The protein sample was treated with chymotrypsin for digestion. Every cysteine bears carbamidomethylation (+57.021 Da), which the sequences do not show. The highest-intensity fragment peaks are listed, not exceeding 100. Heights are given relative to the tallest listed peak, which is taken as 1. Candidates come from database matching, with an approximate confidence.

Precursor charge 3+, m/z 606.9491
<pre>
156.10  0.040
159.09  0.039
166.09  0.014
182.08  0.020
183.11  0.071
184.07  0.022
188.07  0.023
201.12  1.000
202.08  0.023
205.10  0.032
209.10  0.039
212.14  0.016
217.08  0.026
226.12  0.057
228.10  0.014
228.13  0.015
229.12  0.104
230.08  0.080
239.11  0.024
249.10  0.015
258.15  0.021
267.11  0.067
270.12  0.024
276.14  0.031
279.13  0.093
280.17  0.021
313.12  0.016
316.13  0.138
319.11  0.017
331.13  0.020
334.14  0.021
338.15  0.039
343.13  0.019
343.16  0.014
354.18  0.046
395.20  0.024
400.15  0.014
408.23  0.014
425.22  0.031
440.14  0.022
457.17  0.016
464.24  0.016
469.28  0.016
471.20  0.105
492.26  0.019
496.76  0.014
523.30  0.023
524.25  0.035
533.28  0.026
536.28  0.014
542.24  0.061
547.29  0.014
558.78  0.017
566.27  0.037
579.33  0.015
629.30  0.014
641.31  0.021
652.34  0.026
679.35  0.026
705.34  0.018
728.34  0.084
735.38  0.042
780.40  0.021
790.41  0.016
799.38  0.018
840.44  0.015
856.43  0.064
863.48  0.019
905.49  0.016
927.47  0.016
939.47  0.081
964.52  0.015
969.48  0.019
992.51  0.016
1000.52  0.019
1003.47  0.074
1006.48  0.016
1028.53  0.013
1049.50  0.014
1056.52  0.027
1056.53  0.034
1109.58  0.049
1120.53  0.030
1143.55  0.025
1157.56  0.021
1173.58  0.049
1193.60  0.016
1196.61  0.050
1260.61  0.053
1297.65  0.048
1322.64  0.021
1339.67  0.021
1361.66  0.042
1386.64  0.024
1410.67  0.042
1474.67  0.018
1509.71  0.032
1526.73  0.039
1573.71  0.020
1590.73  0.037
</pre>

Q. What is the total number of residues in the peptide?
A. It contains 16 residues.

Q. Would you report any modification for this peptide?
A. Yes, list oxidation on M9.

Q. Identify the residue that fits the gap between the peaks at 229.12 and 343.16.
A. Delta = 114.04; match: asparagine (N) (residue mass 114.04).

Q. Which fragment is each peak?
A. W immonium at 159.09 | a2 at 201.12 | internal-ND-CO at 202.08 | y1 at 205.10 | internal-AH at 209.10 | internal-DT at 217.08 | internal-LN at 228.13 | b2 at 229.12 | internal-ND at 230.08 | internal-HE-CO at 239.11 | internal-HE-H2O at 249.10 | internal-SGI at 258.15 | internal-HE at 267.11 | internal-M[Oxidation]K at 276.14 | internal-NDT-H2O at 313.12 | y2-H2O at 316.13 | internal-NDT at 331.13 | y2 at 334.14 | internal-AHE at 338.15 | b3 at 343.16 | internal-SVAH at 395.20 | y3 at 471.20 | y4 at 542.24 | y9²⁺ at 558.78 | y5 at 641.31 | y6 at 728.34 | y7 at 856.43 | y8-CH4SO at 939.47 | y8 at 1003.47 | y10-CH4SO at 1109.58 | y10 at 1173.58 | y11-CH4SO at 1196.61 | y11 at 1260.61 | y12-CH4SO at 1297.65 | y12 at 1361.66 | y14-CH4SO at 1526.73 | y14-NH3 at 1573.71 | y14 at 1590.73

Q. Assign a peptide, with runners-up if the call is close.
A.
1. DLNDTSGIM[Oxidation]KSVAHEW (prob. 99%)

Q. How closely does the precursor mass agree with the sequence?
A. Calculation gives m/z 606.9491, hence an error of 0.0 ppm.

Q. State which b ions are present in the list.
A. b2 and b3.

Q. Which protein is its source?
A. Cytochrome b-c1 complex subunit 1, mitochondrial (ucr-1, P98080), residues 352 to 367.

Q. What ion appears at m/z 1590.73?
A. m/z 1590.73 represents y14, namely the last 14 residues (NDTSGIMKSVAHEW), charge 1+.